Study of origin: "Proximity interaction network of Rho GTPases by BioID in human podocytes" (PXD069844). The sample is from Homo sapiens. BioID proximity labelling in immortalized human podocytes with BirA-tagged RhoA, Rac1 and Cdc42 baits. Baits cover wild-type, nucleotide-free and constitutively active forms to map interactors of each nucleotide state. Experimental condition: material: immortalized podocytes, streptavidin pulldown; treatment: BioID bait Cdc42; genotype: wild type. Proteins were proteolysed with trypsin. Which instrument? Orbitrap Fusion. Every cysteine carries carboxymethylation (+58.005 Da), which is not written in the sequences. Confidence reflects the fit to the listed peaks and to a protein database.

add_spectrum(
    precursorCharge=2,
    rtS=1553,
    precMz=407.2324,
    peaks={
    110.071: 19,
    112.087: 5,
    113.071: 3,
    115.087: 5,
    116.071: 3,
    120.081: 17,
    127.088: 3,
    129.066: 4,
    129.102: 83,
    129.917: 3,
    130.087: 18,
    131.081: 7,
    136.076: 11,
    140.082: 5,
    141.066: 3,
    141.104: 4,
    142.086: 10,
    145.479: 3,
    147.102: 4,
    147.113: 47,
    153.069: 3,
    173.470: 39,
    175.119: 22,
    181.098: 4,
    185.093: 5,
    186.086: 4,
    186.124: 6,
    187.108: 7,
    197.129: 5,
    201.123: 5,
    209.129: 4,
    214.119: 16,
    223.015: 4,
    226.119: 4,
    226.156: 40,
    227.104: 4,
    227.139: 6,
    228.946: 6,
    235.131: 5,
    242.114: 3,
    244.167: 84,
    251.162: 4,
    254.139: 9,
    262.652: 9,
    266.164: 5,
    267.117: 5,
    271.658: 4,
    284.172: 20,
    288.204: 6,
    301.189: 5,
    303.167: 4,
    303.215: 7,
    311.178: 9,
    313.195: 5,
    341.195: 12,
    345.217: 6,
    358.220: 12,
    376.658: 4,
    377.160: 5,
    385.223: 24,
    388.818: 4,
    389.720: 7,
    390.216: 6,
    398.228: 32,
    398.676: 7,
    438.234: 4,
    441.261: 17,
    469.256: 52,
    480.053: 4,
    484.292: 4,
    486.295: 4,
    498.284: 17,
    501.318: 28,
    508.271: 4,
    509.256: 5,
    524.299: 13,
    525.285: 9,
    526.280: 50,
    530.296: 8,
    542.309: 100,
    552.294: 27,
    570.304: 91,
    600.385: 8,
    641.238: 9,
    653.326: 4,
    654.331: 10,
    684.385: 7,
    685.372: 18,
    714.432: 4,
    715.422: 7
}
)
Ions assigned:
147.113 → y1
244.167 → y2
345.217 → y3
530.296 → y5
284.172 → b2
341.195 → b3
469.256 → b4
235.131 → b4^2
570.304 → b5
129.102 → y1-H2O
130.087 → y1-NH3
226.156 → y2-H2O
227.139 → y2-NH3
266.164 → b2-H2O
552.294 → b5-H2O
313.195 → a3
441.261 → a4
542.309 → a5
398.228 → p-H2O^2
112.087 → R-NH3 immonium
Best candidate: (fo)-VRGQTPK, 85%; or none of these, 15%
Mods: formylation on the N-terminus
Formula: C34H60N12O11
Calculated monoisotopic mass: 812.4505 Da
Precursor mass error: -0.3 ppm
Share of listed intensity explained: 53%
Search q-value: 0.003
From protein: Ubiquitin-like FUBI-ribosomal protein eS30 fusion protein (FAU, P62861)
Protein's organism: Homo sapiens
Measured neutral mass: 812.450 Da